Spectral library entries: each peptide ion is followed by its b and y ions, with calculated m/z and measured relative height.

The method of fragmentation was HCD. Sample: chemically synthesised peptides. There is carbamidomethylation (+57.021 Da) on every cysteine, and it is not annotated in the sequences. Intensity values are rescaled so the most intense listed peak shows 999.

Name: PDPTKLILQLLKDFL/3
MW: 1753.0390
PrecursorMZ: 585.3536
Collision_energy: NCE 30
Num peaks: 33
132.102 220 y1+
213.087 999 b2+
270.145 18 b5++
279.170 103 y2+
310.140 19 b3+
326.687 45 b6++
374.734 13 y6++
383.229 121 b7++
394.197 21 y3+
411.187 40 b4+
439.771 32 b8++
495.305 28 y8++
503.800 47 b9++
522.292 307 y4+
539.282 48 b5+
560.342 27 b10++
635.376 293 y5+
652.366 116 b6+
672.437 83 y11++
722.961 48 y12++
738.445 104 b13++
748.460 286 y6+
765.451 138 b7+
771.487 738 y13++
811.979 45 b14++
829.000 143 y14++
876.519 160 y7+
878.535 67 b8+
989.603 158 y8+
1006.593 58 b9+
1102.687 41 y9+
1215.771 40 y10+
1343.866 12 y11+

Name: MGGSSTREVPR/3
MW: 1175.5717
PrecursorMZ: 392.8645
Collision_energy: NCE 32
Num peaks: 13
175.119 61 y1+
189.069 17 b2+
246.091 3 b3+
272.172 66 y2+
328.696 5 y5++
371.240 44 y3+
379.219 10 y6++
422.735 19 y7++
466.251 25 y8++
494.762 129 y9++
500.283 46 y4+
523.273 999 y10++
677.304 3 b7+

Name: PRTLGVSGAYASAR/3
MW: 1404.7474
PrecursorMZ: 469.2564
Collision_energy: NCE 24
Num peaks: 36
167.098 1 y3++
175.119 32 y1+
202.616 14 y4++
234.650 3 b4++
246.156 46 y2+
254.161 14 b2+
263.161 28 b5++
284.148 426 y5++
312.695 84 b6++
319.666 88 y6++
333.188 430 y3+
348.177 51 y7++
355.209 6 b3+
356.211 187 b7++
384.722 304 b8++
391.693 178 y8++
404.225 999 y4+
420.240 232 b9++
441.227 5 y9++
468.293 28 b4+
501.772 74 b10++
525.314 241 b5+
537.291 26 b11++
567.289 776 y5+
580.807 4 b12++
624.383 362 b6+
638.326 139 y6+
654.855 4 y13++
695.347 203 y7+
711.415 79 b7+
768.436 176 b8+
782.379 145 y8+
839.473 227 b9+
881.448 1 y9+
938.469 3 y10+
1002.537 12 b10+